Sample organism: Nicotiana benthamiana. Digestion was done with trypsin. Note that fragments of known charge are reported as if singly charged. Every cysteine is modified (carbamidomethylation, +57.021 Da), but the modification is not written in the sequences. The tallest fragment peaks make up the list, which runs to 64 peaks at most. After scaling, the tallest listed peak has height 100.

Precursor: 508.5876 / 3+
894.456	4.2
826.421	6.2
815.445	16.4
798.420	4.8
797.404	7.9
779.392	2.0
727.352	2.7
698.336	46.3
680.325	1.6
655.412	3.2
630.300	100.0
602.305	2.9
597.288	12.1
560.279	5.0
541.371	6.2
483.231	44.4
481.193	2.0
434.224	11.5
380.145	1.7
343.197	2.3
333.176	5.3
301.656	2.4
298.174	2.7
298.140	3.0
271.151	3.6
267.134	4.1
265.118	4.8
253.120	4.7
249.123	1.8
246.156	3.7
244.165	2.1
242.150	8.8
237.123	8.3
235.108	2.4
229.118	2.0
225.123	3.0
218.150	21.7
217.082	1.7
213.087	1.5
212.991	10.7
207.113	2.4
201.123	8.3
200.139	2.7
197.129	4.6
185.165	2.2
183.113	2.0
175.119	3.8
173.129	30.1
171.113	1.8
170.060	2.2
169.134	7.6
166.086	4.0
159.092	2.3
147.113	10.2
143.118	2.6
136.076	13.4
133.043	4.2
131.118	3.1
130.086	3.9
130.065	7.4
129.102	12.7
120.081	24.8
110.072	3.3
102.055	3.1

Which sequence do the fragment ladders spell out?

The precursor ion (m/z 508.5876, charge 3+) has a neutral mass of 1522.741 Da.

Beginning at water plus a proton (19.018), read the y ions from the C-terminus:
y1 147.113: +128.095 = K
y2 218.150: +71.037 = A
y3 333.176: +115.026 = D
y4 434.224: +101.048 = T
y5 597.288: +163.064 = Y
y6 698.336: +101.048 = T
y7 797.404: +99.068 = V
y8 894.456: +97.052 = P
Delta (MH+ - last y): 629.29 = a gap that this step does not resolve

b-ion ladder, read starting at the N-terminus, from a single proton (1.007):
b2 271.151: +270.144 = a gap that could be N + R
b4 483.231: +212.080 = a gap that could be D + P
b5 630.300: +147.069 = F
b6 727.352: +97.052 = P
b7 826.421: +99.069 = V

These singly charged ions give only part of the sequence: <270.144><212.080>FPVTYTDAK.

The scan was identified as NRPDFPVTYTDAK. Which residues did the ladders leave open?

270.144: NR, 270.144 by calculation
212.080: PD, 212.080 by calculation
Total: 1522.742 Da calculated, 1522.741 Da from the precursor.

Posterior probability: 0.99
Peak identities:
Imm-F: 120.081
y1-H2O: 129.102
y1-NH3: 130.086
Imm-Y: 136.076
y1: 147.113
int. PV-CO: 169.134
int. PV: 197.129
y2-H2O: 200.139
y2-NH3: 201.123
int. PD: 213.087
int. TD: 217.082
y2: 218.150
int. TY-CO: 237.123
int. TY: 265.118
b2: 271.151
int. PVT: 298.174
y3: 333.176
int. YTD: 380.145
y4: 434.224
int. TYTD: 481.193
b4: 483.231
y5: 597.288
a5: 602.305
b5: 630.300
y6-H2O: 680.325
y6: 698.336
b6: 727.352
y7-H2O: 779.392
y7: 797.404
a7: 798.420
b7: 826.421
y8: 894.456